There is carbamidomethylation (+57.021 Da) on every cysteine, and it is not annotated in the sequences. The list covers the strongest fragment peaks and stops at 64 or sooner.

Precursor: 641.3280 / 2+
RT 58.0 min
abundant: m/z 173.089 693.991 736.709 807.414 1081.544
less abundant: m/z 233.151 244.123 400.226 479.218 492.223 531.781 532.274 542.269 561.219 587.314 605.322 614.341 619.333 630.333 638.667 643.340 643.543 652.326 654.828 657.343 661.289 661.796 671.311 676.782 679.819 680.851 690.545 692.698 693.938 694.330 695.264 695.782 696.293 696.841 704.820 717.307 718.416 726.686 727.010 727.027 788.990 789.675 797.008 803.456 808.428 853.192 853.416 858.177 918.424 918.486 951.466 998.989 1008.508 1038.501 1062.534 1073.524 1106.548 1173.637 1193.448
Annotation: 479.218 -> b4 | 492.223 -> y4 | 532.274 -> y9-H2O++ | 587.314 -> y5-H2O | 605.322 -> y5 | 803.456 -> y7 | 918.486 -> y8 | 1081.544 -> y9
Potential peptides:
1. SIYDVVIDTEK, high
Molecular formula: C57H92N12O21
Monoisotopic mass: 1280.6500 Da
Mass error: -6.7 ppm
Matched intensity: 17%
Bonds covered: 5 of 10
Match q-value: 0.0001
Measured neutral mass: 1280.641 Da

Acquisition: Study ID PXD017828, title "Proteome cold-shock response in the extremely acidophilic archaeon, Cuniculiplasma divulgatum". Sample: Cuniculiplasma divulgatum. The study asks how the acidophilic archaeon Cuniculiplasma divulgatum responds to a short cold shock. Triplicate exponential cultures grown at 37 °C were split; one half was placed at 0 °C for 3 h while the other half stayed at 37 °C, and intracellular proteomes were compared by label-free quantification. Cells bead-beaten in ammonium bicarbonate with protease inhibitors; RapiGest denaturation, DTT/iodoacetamide, overnight trypsin digestion; glycophosphorylase B standard spiked; nanoACQUITY UPLC with SYNAPT G2-Si label-free quantification. Sample details: strain: S5 (JCM 30642T); material: cells; medium: modified DSMZ medium 88. Peptides were generated by digestion with trypsin.